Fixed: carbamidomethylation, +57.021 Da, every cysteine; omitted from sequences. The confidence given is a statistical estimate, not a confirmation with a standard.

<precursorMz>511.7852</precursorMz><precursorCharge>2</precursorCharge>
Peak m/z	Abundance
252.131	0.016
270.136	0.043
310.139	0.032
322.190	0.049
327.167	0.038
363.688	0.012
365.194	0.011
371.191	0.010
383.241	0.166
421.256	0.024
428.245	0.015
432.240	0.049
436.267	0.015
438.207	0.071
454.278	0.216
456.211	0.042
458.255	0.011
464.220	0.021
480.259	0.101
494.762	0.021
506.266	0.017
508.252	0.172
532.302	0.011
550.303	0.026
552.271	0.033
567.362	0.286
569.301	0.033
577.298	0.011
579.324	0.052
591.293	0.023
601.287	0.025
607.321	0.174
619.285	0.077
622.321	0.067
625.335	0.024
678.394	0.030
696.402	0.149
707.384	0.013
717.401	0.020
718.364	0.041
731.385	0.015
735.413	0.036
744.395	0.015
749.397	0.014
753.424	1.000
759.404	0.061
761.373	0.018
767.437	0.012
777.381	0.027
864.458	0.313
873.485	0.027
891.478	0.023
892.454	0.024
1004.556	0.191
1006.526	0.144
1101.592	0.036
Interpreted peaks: y3 = 383.241 | y4 = 454.278 | y5 = 567.362 | y6 = 696.402 | y7 = 753.424 | b3 = 327.167 | b4 = 456.211 | b5 = 569.301 | b7 = 777.381 | y4-H2O = 436.267 | y6-H2O = 678.394 | y7-H2O = 735.413 | y8-NH3 = 864.458 | y8-H2O(2+) = 432.240 | b2-H2O = 252.131 | b3-NH3 = 310.139 | b4-H2O = 438.207 | b5-NH3 = 552.271 | b6-H2O = 622.321 | a7 = 749.397 | int. IAH = 322.190 | int. GEIA = 371.191 | int. IAHV = 421.256
Proposed peptide: [Formyl]-LQGEIAHVK [0.90]
Modifications: formylation on the N-terminus | Chemical formula: C45H75N13O14 | Theoretical neutral mass: 1021.5556 Da | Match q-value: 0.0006 | Observed mass: 1021.556 Da

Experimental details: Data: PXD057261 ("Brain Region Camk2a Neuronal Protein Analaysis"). Source species: Mus musculus. Recorded for this sample: extract: BONCAT-labelled protein enrichment (DBCO beads). Digestion: trypsin. Spectra from timsTOF Pro.